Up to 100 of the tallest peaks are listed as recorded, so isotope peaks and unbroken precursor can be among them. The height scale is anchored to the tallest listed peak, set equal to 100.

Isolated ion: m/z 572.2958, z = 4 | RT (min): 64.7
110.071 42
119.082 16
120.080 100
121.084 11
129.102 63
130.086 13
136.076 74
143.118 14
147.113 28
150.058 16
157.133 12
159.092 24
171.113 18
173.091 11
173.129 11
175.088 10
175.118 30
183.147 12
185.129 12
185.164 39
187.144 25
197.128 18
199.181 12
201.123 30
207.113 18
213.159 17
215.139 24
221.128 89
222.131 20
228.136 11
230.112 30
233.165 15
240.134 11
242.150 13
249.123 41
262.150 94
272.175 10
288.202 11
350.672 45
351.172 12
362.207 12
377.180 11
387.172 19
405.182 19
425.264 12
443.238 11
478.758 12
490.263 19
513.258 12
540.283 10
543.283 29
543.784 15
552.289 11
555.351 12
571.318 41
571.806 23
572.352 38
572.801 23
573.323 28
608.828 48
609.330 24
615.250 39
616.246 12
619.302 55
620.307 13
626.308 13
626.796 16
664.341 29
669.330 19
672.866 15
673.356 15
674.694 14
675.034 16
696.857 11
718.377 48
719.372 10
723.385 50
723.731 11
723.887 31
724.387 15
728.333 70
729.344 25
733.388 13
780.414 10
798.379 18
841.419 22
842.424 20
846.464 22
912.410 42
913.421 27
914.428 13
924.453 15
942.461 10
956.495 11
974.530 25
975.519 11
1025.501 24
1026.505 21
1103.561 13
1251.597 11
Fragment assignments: 110.071 immonium H; 120.080 immonium F; 121.084 immonium F 13C; 175.118 y1; 207.113 a2; 262.150 y2; 377.180 y3; 478.758 y8-H2O²⁺; 490.263 y4; 543.283 y9-H2O²⁺; 543.784 y9-H2O²⁺ 13C; 552.289 y9²⁺; 608.828 y10²⁺; 609.330 y10²⁺ 13C; 615.250 b5; 619.302 y5; 620.307 y5 13C; 664.341 y11-NH3²⁺; 672.866 y11²⁺; 718.377 y6; 723.385 y12²⁺; 723.887 y12²⁺ 13C; 724.387 y12²⁺ 13C2; 728.333 b6; 841.419 b7; 842.424 b7 13C; 846.464 y7; 924.453 b8-H2O; 942.461 b8; 956.495 y8-H2O; 974.530 y8; 1103.561 y9
Hits:
* SFHNELLTQLEQKVELDSR (99%)
Modified residues: none
Theoretical neutral mass: 2285.1652 Da
Error: -4.8 ppm
Explained intensity: 40%
Bond coverage: 14 of 18
Precursor neutral mass: 2285.154 Da
Stretches of unproven order: S1-E5

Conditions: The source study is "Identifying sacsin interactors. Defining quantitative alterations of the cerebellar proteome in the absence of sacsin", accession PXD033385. Species listed for the study: Homo sapiens and Mus musculus. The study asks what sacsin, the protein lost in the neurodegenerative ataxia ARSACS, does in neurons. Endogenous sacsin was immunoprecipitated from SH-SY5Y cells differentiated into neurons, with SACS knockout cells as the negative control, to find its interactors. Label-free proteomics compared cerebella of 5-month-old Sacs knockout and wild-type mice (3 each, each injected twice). The sample: strain: C57BL/6; material: cerebellum; genotype: Sacs knockout; extract: whole tissue lysate (8 M urea); method: Orbitrap Exploris 480. The protease used was trypsin. Fragmentation method: HCD.